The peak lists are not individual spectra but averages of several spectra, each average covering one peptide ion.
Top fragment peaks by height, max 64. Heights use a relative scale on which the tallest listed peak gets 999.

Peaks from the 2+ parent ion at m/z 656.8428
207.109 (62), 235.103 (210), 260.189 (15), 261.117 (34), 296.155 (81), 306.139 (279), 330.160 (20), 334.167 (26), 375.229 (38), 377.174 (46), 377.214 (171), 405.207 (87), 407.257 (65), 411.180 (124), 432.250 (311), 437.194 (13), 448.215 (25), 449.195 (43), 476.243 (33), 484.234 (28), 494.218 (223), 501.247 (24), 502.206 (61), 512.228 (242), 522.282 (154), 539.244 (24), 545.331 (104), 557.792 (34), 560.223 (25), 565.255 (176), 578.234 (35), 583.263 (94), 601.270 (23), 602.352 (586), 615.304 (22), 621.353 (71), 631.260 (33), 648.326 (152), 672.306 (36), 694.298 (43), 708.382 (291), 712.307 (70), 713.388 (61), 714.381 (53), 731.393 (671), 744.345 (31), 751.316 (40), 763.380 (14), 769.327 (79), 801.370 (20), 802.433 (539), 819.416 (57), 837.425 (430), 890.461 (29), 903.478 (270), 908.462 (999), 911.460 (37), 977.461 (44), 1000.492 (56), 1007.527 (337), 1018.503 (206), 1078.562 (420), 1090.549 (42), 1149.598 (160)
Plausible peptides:
- YAAVAESVDFLK - 99%
Modified residues: none; Order not fixed by the main ion series: L11-K12
Peak labels: 260.189 -> y2, 407.257 -> y3, 522.282 -> y4, 621.353 -> y5, 708.382 -> y6, 837.425 -> y7, 908.462 -> y8, 1007.527 -> y9, 1078.562 -> y10, 1149.598 -> y11, 235.103 -> b2, 306.139 -> b3, 405.207 -> b4, 476.243 -> b5, 819.416 -> y7-H2O, 890.461 -> y8-H2O, 207.109 -> a2, 377.214 -> a4, 648.326 -> precursor-NH3 2+, 449.195 -> int. SVDF

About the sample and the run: The biological source of the sample is Zea mays. The fragmentation method was CID.